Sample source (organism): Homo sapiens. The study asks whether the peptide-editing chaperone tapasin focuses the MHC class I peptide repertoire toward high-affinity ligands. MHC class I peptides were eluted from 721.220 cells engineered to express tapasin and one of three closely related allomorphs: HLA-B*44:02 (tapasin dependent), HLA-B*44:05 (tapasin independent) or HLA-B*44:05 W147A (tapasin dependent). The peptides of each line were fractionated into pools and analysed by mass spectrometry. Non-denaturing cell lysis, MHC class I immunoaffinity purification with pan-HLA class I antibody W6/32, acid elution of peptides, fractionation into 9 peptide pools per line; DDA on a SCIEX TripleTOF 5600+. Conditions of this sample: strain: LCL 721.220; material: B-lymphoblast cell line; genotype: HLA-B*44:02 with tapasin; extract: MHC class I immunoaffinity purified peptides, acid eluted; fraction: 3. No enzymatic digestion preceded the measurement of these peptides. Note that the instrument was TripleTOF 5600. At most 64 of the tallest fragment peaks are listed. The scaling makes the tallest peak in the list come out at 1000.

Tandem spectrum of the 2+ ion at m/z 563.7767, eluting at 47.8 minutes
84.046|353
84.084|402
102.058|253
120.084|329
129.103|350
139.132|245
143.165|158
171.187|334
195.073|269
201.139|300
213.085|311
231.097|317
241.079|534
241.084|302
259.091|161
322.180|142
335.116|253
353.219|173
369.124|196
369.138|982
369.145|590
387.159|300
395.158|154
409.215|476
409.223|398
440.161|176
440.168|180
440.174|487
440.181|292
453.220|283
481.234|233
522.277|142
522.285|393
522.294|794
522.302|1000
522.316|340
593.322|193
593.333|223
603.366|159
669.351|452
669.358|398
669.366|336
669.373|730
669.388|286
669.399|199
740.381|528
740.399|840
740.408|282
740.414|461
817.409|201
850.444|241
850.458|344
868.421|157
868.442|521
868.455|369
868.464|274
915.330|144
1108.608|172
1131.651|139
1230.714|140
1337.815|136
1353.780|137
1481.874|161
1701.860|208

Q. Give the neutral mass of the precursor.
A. With 1.00728 as the proton mass, (m/z − 1.00728) × 2 = 1125.539 Da.

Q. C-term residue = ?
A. It is phenylalanine (F).

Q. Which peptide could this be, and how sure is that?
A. EEQAFLSRF (confidence 0.99)

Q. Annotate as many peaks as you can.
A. y3 409.223; y4 522.302; y5 669.373; y6 740.408; y7 868.464; b2 259.091; b8++ 481.234; y7-H2O 850.458; b2-H2O 241.084; b3-H2O 369.138; b4-H2O 440.181; a2 231.097

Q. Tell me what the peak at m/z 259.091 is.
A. At m/z 259.091 the ion is b2, which denotes the first 2 residues (EE), charge 1+.

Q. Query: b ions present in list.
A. b2 and b8.

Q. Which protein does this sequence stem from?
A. Period circadian protein homolog 1 (PER1, O15534), residues 790 to 798.

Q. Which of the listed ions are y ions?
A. y3, y4, y5, y6 and y7.